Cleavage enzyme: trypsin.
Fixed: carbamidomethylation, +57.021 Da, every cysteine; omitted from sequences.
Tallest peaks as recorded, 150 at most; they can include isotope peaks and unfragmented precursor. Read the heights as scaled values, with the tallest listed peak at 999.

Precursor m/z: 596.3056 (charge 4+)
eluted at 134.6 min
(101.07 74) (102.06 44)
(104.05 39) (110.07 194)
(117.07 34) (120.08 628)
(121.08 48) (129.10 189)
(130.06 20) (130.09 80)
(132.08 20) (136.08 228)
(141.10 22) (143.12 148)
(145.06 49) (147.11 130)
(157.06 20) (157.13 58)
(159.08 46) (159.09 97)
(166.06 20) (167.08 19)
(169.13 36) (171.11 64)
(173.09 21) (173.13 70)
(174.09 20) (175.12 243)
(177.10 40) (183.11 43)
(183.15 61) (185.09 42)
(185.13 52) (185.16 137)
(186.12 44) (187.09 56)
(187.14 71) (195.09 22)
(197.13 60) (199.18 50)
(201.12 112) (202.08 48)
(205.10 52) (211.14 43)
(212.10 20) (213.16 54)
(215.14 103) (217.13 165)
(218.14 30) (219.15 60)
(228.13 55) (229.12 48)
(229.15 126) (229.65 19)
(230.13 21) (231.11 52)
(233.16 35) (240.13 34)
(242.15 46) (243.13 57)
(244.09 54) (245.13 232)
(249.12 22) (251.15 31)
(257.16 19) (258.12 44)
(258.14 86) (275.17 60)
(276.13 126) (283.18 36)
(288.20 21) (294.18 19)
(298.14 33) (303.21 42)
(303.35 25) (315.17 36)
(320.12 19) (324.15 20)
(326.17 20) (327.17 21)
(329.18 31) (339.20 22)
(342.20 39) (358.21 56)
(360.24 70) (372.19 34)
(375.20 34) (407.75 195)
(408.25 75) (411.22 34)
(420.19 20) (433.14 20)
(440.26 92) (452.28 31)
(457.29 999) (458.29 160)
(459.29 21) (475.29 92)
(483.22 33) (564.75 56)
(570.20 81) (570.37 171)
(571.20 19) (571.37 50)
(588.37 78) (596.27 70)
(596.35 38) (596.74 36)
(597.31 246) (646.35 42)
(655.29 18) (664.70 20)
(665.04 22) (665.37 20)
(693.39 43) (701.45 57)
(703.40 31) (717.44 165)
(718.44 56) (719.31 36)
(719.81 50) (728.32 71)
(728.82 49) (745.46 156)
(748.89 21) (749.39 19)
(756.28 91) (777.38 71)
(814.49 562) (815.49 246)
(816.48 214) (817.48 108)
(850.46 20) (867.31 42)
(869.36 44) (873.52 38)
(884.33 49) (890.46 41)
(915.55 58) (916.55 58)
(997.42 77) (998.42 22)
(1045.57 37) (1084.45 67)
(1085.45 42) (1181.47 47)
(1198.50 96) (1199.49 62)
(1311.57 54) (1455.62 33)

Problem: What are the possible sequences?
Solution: SGINSLQWHMGEDIPFIPGKR (99%)

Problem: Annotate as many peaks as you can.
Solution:
| m/z | ion |
|---|---|
| 175.12 | y_1 |
| 303.21 | y_2 |
| 360.24 | y_3 |
| 457.29 | y_4 |
| 229.15 | y_4++ |
| 570.37 | y_5 |
| 717.44 | y_6 |
| 814.49 | y_7 |
| 407.75 | y_7++ |
| 748.89 | y_13++ |
| 145.06 | b_2 |
| 258.14 | b_3 |
| 372.19 | b_4 |
| 728.32 | b_13++ |
| 440.26 | y_4-NH3 |
| 240.13 | b_3-H2O |
| 719.31 | b_13-H2O++ |
| 719.81 | b_13-NH3++ |
| 117.07 | a_2 |
| 143.12 | int GI-CO |
| 171.11 | int GI |
| 173.13 | int SL-CO |
| 174.09 | int NS-CO |
| 183.11 | int SL-H2O |
| 183.15 | int IP-CO |
| 186.12 | int GK |
| 201.12 | int SL |
| 202.08 | int NS |
| 211.14 | int IP |
| 217.13 | int PF-CO |
| 228.13 | int IN |
| 229.12 | int DI |
| 242.15 | int LQ |
| 245.13 | int PF |
| 283.18 | int PGK |
| 315.17 | int INS |
| 324.15 | int WH |
| 326.17 | int DIP |
| 329.18 | int SLQ |
| 358.21 | int IPF |
| 433.14 | int MGED |
| 101.07 | Imm-Q |
| 102.06 | Imm-E |
| 104.05 | Imm-M |
| 110.07 | Imm-H |
| 120.08 | Imm-F |
| 159.09 | Imm-W |
| 121.08 | Imm-F isotope |
| 218.14 | int PF-CO isotope |
| 229.65 | y_4++ isotope |
| 408.25 | y_7++ isotope |
| 458.29 | y_4 isotope |
| 459.29 | y_4 2nd isotope |
| 571.37 | y_5 isotope |
| 718.44 | y_6 isotope |
| 728.82 | b_13++ isotope |
| 749.39 | y_13++ isotope |
| 815.49 | y_7 isotope |

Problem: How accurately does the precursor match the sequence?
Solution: Calculated m/z 596.3060 implies an error of -0.7 ppm.

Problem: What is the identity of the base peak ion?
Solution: m/z 457.29 is labelled y_4, which refers to the last 4 residues (PGKR), charge 1+.